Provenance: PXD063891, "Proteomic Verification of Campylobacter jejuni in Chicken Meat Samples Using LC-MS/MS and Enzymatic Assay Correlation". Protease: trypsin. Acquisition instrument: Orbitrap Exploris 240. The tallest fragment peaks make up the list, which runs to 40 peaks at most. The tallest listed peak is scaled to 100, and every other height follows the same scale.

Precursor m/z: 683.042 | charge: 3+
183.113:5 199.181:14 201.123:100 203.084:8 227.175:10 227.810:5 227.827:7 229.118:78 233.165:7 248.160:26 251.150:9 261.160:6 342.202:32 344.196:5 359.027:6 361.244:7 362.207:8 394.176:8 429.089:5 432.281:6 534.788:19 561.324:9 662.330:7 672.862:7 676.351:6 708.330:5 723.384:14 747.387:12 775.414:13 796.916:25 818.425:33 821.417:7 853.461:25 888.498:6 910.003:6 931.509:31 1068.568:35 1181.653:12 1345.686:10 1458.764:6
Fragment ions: 248.160 y2, 361.244 y3, 432.281 y4, 561.324 y5, 676.351 y6, 747.387 y7, 818.425 y8, 931.509 y9, 1068.568 y10, 534.788 y10++, 1181.653 y11, 672.862 y12++, 723.384 y13++, 796.916 y14++, 853.461 y15++, 910.003 y16++, 229.118 b2, 342.202 b3, 201.123 a2, 199.181 int(LI-CO), 227.175 int(LI), 233.165 int(LF-CO), 251.150 int(LH), 261.160 int(LF), 344.196 int(LFT-H2O), 362.207 int(LFT)
Top candidate: DLILFTYLHLAADEALTK, confident, 99%
Modifications: none | Explained intensity: 84% | Precursor neutral mass: 2046.104 Da | Order not shown by the fragments: D1-L2, T17-K18